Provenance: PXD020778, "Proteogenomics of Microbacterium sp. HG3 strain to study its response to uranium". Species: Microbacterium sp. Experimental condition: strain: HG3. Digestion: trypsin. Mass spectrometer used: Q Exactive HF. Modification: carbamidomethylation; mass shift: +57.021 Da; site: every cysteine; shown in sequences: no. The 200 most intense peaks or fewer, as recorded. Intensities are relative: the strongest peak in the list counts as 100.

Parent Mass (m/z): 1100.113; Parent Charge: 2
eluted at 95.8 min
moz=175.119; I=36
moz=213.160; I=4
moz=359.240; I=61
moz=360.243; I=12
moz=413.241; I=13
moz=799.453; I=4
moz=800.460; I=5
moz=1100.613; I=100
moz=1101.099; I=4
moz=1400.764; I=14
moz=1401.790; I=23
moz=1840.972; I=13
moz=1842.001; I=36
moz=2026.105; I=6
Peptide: LVEAVMRPSTTLNTIVDALR (90%)
Elemental formula: C95H167N27O30S
Calculated monoisotopic mass: 2198.2093 Da
Bond coverage: 5 of 19
Measured neutral mass: 2198.211 Da
Order not fixed by the main ion series: L1-V2, E3-A4, V5-R7, P8-D17, A18-L19
Matched peaks: y1+ = 175.12, b2+ = 213.16, y3+ = 359.24, y3+ 13C = 360.24, b4+ = 413.24, b7+ = 799.45, y13+ = 1400.76, b17+ = 1840.97